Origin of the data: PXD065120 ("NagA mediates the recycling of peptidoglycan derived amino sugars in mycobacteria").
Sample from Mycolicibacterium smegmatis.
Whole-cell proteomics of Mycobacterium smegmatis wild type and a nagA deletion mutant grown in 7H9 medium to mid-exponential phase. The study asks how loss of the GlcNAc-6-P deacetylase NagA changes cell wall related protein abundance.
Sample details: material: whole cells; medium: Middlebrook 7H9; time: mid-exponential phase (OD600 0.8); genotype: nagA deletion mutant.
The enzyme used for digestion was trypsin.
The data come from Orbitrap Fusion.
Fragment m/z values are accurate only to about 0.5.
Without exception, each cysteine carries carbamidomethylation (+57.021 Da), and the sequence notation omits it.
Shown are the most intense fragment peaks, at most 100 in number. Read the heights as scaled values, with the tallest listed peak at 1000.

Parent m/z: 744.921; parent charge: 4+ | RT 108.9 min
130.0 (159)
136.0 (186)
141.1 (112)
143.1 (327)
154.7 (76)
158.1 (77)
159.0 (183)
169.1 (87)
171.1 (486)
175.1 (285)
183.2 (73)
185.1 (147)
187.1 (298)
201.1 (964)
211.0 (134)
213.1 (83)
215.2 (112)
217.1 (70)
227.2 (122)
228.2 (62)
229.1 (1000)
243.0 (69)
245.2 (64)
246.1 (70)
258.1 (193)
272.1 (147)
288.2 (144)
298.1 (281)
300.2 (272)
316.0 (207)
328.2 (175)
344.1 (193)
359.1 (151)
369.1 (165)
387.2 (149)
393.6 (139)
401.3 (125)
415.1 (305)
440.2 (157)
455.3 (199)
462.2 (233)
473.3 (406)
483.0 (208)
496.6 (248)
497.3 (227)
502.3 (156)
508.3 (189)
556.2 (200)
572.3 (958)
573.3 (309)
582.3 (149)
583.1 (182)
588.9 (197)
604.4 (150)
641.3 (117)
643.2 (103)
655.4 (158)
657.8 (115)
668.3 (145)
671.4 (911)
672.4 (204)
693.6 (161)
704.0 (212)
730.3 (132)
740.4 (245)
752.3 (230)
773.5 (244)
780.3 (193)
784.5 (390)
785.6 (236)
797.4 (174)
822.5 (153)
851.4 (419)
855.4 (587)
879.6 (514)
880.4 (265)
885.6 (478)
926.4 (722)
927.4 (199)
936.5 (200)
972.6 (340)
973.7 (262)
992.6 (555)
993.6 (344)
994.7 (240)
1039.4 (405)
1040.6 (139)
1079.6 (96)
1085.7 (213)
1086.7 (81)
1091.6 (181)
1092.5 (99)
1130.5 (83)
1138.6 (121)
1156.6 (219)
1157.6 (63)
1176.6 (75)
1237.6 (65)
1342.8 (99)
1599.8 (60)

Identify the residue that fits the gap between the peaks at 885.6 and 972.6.
A gap of 87.0 fits serine (S), residue mass 87.0.

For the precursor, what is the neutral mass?
The neutral mass is 2975.655 Da, from (m/z − 1.00728) × 4.

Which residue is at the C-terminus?
R (arginine).

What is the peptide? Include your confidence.
VAEAGKPLLIVAEDVEGEALSTLVVNAIR [0.99]

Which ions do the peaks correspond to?
* 175.1 = y1 +R
* 288.2 = y2 +I
* 473.3 = y4 +NA
* 572.3 = y5 +V
* 671.4 = y6 +V
* 784.5 = y7 +L
* 885.6 = y8 +T
* 972.6 = y9 +S
* 1085.7 = y10 +L
* 1156.6 = y11 +A
* 1342.8 = y13 +GE
* 936.5 = y27 3+
* 171.1 = b2 +VA
* 300.2 = b3 +E
* 556.2 = b6 +AGK
* 879.6 = b9 +PLL
* 440.2 = b9 2+
* 992.6 = b10 +I
* 1091.6 = b11 +V
* 704.0 = b14 2+ +AED
* 158.1 = y1-NH3
* 455.3 = y4-H2O
* 143.1 = a2
* 272.1 = a3
* 573.3 = y5 13C
* 672.4 = y6 13C
* 785.6 = y7 13C
* 880.4 = b9 13C
* 973.7 = y9 13C
* 993.6 = b10 13C
* 1086.7 = y10 13C
* 1092.5 = b11 13C
* 1157.6 = y11 13C

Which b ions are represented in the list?
b2, b3, b6, b9, b10, b11 and b14.

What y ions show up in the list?
y1, y2, y4, y5, y6, y7, y8, y9, y10, y11, y13 and y27.